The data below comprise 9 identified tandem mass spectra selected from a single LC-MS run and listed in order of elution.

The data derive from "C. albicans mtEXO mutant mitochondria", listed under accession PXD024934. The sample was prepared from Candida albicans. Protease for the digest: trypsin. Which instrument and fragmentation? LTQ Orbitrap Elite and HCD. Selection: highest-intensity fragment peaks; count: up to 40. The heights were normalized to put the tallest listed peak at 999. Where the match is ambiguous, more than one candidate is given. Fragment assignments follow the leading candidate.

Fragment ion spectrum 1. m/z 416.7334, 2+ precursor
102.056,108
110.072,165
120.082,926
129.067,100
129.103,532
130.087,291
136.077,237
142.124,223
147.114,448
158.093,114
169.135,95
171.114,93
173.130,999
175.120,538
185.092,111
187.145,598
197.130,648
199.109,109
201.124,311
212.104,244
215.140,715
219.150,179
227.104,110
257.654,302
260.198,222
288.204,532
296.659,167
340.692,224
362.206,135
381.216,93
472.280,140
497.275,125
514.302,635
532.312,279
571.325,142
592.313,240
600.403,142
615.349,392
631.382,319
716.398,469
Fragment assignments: {"y(1) +K": 147.114, "y(2) +L": 260.198, "y(4) +PD": 472.280, "y(1)-H2O": 129.103, "y(1)-NH3": 130.087, "a(2)": 219.150, "imm. F": 120.082}
Peptide matches:
1) VFNPDLK	0.95

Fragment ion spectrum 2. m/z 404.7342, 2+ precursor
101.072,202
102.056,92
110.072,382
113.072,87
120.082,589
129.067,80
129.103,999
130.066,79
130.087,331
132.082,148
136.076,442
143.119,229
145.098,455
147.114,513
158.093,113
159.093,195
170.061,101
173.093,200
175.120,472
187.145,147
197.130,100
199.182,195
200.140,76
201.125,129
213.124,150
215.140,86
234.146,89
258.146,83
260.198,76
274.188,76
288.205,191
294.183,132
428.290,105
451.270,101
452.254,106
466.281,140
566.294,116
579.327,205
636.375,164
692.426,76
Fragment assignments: {"y(1) +K": 147.114, "y(2) +F": 294.183, "y(4) +SA": 452.254, "y(6) +AL": 636.375, "b(2) +TA": 173.093, "y(1)-H2O": 129.103, "y(1)-NH3": 130.087, "a(2)": 145.098, "imm. F": 120.082}
Peptide matches:
1) TAALSAFK	0.99

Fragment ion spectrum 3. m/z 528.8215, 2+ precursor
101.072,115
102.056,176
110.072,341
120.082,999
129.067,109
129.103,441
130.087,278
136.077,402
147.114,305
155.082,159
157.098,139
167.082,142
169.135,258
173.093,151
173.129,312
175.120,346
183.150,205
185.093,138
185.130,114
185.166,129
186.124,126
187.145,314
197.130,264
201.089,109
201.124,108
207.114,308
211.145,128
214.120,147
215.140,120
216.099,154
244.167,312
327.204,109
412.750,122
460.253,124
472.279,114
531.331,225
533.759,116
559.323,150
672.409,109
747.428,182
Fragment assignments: {"y(1) +K": 147.114, "y(7)": 747.428, "y(9)++ +PV": 472.279, "b(2) +IP": 211.145, "y(1)-H2O": 129.103, "y(1)-NH3": 130.087, "y(2)-H2O": 186.124, "a(2)": 183.150, "imm. E": 102.056}
Peptide matches:
1) IPVLTEISGK	0.90

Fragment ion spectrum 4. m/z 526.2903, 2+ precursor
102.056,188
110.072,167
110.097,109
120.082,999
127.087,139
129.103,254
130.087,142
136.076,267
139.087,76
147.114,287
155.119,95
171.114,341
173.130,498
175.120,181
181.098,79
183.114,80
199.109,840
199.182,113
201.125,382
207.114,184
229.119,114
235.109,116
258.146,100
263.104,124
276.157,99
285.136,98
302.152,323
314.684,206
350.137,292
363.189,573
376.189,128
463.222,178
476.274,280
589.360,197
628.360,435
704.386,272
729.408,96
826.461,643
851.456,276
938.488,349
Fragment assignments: {"y(1) +K": 147.114, "y(2) +E": 276.157, "y(3) +S": 363.189, "y(4) +I": 476.274, "y(5) +I": 589.360, "y(6) +D": 704.386, "y(7) +F": 851.456, "y(8) +S": 938.488, "b(2) +LS": 201.125, "b(4) +FD": 463.222, "y(1)-H2O": 129.103, "y(1)-NH3": 130.087, "y(2)-H2O": 258.146, "b(2)-H2O": 183.114, "a(2)": 173.130, "int. SF-CO": 207.114, "int. DI": 229.119, "int. SF": 235.109, "int. FD": 263.104, "int. SFD": 350.137, "int. FDI": 376.189, "imm. E": 102.056, "imm. F": 120.082}
Peptide matches:
1) LSFDIISEK	0.99

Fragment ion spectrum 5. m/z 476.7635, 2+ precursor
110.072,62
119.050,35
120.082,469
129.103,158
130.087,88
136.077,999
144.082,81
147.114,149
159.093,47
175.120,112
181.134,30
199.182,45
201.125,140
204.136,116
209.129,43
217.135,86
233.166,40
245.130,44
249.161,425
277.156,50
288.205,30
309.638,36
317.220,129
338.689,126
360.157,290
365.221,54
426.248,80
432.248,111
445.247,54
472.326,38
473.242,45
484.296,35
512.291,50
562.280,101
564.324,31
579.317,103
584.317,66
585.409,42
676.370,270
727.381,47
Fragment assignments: {"y(1) +K": 147.114, "y(2) +G": 204.136, "y(3) +L": 317.220, "y(4) +D": 432.248, "y(5) +F": 579.317, "y(6) +P": 676.370, "y(6)++": 338.689, "b(2) +YL": 277.156, "y(1)-H2O": 129.103, "y(1)-NH3": 130.087, "a(2)": 249.161, "int. PF-CO": 217.135, "int. PF": 245.130, "int. PFD": 360.157, "int. LPFD": 473.242, "imm. F": 120.082, "imm. Y": 136.077}
Peptide matches:
1) YLPFDLGK	0.99

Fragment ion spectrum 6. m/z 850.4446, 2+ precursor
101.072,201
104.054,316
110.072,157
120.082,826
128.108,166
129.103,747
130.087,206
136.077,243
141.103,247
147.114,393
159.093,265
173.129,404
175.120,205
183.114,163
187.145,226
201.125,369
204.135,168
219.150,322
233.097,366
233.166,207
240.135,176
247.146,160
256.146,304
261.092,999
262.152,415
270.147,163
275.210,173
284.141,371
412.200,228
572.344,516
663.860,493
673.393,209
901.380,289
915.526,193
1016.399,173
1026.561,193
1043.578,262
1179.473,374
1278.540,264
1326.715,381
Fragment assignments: {"y(1) +K": 147.114, "y(2) +K": 275.210, "y(5) +PAE": 572.344, "y(6) +T": 673.393, "y(8) +EL": 915.526, "y(9) +Q": 1043.578, "y(11) +PW": 1326.715, "y(11)++": 663.860, "b(2) +ME": 261.092, "y(1)-H2O": 129.103, "y(1)-NH3": 130.087, "y(9)-NH3": 1026.561, "a(2)": 233.097, "int. TPA": 270.147, "int. PWQ": 412.200, "imm. Q": 101.072, "imm. M": 104.054, "imm. W": 159.093}
Peptide matches:
1) MELPWQELTPAEKK	0.99

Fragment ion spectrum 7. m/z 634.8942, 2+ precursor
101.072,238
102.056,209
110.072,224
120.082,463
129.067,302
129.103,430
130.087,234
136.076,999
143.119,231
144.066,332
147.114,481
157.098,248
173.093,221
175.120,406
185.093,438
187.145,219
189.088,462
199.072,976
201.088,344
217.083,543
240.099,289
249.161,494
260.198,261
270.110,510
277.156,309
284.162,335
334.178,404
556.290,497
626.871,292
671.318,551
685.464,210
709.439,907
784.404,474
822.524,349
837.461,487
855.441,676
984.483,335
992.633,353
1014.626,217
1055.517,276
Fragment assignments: {"y(1) +R": 175.120, "y(7)": 709.439, "y(8) +L": 822.524, "y(10) +GI": 992.633, "b(2) +YL": 277.156, "b(3) +G": 334.178, "a(2)": 249.161, "imm. Y": 136.076}
Peptide matches:
1) YLGILPPVAVAR	0.90

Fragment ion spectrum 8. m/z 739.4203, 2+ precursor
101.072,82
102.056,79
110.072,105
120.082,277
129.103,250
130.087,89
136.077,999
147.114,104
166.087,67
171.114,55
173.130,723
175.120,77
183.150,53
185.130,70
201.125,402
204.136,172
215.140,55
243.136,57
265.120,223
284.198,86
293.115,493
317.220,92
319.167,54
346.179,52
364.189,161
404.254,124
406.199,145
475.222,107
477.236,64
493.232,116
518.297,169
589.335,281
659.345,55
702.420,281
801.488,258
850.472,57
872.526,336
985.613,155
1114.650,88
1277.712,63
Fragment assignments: {"y(1) +K": 147.114, "y(2) +G": 204.136, "y(3) +L": 317.220, "y(4) +S": 404.254, "y(5) +N": 518.297, "y(6) +A": 589.335, "y(7) +I": 702.420, "y(8) +V": 801.488, "y(9) +A": 872.526, "y(10) +L": 985.613, "y(11) +E": 1114.650, "y(12) +Y": 1277.712, "b(2) +SI": 201.125, "b(3) +Y": 364.189, "b(4) +E": 493.232, "y(1)-H2O": 129.103, "y(1)-NH3": 130.087, "b(3)-H2O": 346.179, "b(4)-H2O": 475.222, "b(6)-H2O": 659.345, "a(2)": 173.130, "int. AV": 171.114, "int. LA": 185.130, "int. EL-CO": 215.140, "int. EL": 243.136, "int. YE-CO": 265.120, "int. LAV": 284.198, "int. YE": 293.115, "int. IYE": 406.199, "int. YELA": 477.236, "imm. E": 102.056, "imm. Y": 136.077}
Peptide matches:
1) SIYELAVIANSLGK	0.99

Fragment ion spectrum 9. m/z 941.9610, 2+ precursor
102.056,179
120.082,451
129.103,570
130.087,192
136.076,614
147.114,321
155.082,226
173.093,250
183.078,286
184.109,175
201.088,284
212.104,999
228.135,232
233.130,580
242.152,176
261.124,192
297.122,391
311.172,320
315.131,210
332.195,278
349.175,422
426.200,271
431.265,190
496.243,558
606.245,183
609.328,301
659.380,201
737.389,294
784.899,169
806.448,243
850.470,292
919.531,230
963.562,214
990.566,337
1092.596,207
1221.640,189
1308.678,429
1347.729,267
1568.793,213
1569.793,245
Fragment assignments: {"y(1) +K": 147.114, "y(3) +SD": 349.175, "y(4) +F": 496.243, "y(5) +I": 609.328, "y(6) +Q": 737.389, "y(7) +L": 850.470, "y(8) +L": 963.562, "y(9) +E": 1092.596, "y(10) +E": 1221.640, "y(11) +S": 1308.678, "y(13) +PY": 1568.793, "y(13)++": 784.899, "b(2) +EA": 201.088, "b(3) +N": 315.131, "y(1)-H2O": 129.103, "y(1)-NH3": 130.087, "b(2)-H2O": 183.078, "b(3)-H2O": 297.122, "a(1)": 102.056, "a(2)": 173.093, "int. NP-CO": 184.109, "int. NP": 212.104, "int. PY-CO": 233.130, "int. LQ": 242.152, "int. PY": 261.124, "int. PYSEE": 606.245, "imm. F": 120.082, "imm. Y": 136.076, "y(13) isotope": 1569.793}
Peptide matches:
1) EANPYSEELLQIFSDK	0.99